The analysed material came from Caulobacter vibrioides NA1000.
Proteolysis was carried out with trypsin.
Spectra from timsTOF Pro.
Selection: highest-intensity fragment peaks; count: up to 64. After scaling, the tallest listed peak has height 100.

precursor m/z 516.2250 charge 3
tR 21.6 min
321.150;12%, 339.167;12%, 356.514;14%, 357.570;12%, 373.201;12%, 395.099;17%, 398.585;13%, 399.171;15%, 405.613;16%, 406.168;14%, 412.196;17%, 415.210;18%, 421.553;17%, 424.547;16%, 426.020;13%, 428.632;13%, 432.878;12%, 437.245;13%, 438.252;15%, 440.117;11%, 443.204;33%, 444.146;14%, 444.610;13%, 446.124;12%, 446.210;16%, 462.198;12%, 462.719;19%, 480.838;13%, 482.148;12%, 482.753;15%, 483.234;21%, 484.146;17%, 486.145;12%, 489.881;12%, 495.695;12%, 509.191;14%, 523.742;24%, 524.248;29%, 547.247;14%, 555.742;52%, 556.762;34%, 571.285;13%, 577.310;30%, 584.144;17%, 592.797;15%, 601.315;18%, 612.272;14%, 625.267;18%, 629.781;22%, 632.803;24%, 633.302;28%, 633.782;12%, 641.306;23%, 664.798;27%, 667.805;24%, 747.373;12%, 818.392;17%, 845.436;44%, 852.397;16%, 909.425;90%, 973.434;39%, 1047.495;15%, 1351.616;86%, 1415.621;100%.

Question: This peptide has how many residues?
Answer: Length: 13 residues.

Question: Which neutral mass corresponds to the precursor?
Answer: First m/z − 1.00728, then × 3: 1545.653 Da.

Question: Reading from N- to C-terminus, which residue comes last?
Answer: That is arginine (R).

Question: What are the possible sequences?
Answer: MSAFHGQM(+15.99)GM(+15.99)YVR (prob. 99%)

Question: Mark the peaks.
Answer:
437.245,y3 +YVR
641.306,y5 +GM(+15.99)
973.434,y8 +GQM(+15.99)
555.742,y9^2 +H
664.798,y11^2 +AF
1415.621,y12 +S
577.310,y5-CH4SO
852.397,y7-CH4SO
909.425,y8-CH4SO
523.742,y9-CH4SO^2
1351.616,y12-CH4SO
524.248,y9-CH4SO^2+i

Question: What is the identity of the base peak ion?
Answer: mz=1415.621; ion=y12; description=the last 12 residues (SAFHGQMGMYVR), charge 1+

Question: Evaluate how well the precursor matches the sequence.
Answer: m/z (calc) = 516.2248; error = +0.3 ppm.

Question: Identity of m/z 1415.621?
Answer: The peak at m/z 1415.621 belongs to y12, i.e. the last 12 residues (SAFHGQMGMYVR), charge 1+.

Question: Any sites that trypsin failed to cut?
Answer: None present.